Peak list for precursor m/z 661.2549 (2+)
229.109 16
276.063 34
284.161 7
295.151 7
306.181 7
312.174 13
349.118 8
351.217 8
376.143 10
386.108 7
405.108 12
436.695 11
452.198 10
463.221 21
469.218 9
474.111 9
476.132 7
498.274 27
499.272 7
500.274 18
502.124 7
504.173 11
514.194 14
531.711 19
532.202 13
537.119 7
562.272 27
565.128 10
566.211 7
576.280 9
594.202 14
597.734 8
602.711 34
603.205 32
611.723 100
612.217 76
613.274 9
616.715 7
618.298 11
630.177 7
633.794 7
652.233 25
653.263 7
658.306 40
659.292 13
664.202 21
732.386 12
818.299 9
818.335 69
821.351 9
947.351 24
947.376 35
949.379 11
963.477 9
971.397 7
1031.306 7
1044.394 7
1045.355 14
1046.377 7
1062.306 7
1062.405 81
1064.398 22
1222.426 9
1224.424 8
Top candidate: VC[Carbamidomethyl]DEC[Carbamidomethyl]C[Carbamidomethyl]SVHR [0.99]
Modifications: carbamidomethylation on C2, carbamidomethylation on C5 and carbamidomethylation on C6
Calculated mass: 1320.5009 Da
Error: -4.3 ppm
Explained intensity: 49%
Bond coverage: 7 of 9
Taxon: Rattus norvegicus
Observed mass: 1320.495 Da
Residues whose order the peaks leave open: S7-V8, H9-R10
What each peak is:
internal C[Carbamidomethyl]D	276.063
y2-17	295.151
y2	312.174
internal C[Carbamidomethyl]DE	405.108
y4	498.274
b4	504.173
y8^2	531.711
y9-18^2	602.711
y9-17^2	603.205
y9^2	611.723
y5	658.306
b5	664.202
y6	818.335
y7	947.376
y8-18	1044.394
y8	1062.405
y9	1222.426

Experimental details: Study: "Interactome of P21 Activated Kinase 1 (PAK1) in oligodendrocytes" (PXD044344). The sample was taken from Rattus norvegicus. The study asks which proteins bind P21-activated kinase 1 (PAK1) in oligodendrocytes, to find candidate regulators that keep PAK1 inactive during myelin formation. PAK1 was immunoprecipitated from primary rat oligodendrocyte cultures and its binding partners were identified by mass spectrometry. Recorded for this sample: material: primary oligodendrocyte culture cells; treatment: anti-PAK1 immunoprecipitation; time: 4 days in vitro; extract: PAK1 immunoprecipitate, in-gel trypsin digest. The proteins were cleaved with trypsin. Recorded on timsTOF Pro.